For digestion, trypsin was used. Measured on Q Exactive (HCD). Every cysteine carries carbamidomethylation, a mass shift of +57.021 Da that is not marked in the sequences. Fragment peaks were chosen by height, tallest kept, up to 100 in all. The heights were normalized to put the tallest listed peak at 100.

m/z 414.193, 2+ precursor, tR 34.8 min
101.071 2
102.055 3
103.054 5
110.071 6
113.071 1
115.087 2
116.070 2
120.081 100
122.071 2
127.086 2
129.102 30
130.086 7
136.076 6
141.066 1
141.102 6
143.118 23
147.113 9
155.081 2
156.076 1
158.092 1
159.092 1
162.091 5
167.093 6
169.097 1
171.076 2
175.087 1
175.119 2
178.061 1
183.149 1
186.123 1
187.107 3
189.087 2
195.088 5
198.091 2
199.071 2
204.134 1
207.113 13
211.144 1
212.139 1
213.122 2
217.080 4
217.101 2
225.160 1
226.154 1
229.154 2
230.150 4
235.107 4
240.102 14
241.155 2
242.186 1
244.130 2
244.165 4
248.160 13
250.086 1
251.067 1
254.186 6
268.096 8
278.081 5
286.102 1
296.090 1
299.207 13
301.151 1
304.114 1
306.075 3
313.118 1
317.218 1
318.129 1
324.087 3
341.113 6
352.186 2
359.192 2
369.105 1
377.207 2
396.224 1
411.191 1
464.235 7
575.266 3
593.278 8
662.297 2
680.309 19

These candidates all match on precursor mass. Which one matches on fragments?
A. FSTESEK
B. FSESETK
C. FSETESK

Answer B: FSESETK.

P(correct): 99%
Explained peaks:
ion	m/z
y1	147.113
y2	248.160
y3	377.207
y4	464.235
y5	593.278
y6	680.309
b2	235.107
y1-H2O	129.102
y1-NH3	130.086
y2-H2O	230.150
y3-H2O	359.192
y5-H2O	575.266
y6-H2O	662.297
a2	207.113
internal SE-CO	189.087
internal SE-H2O	199.071
internal SE	217.080
internal SES-H2O	286.102
internal SES	304.114
internal SET	318.129
imm. E	102.055
imm. F	120.081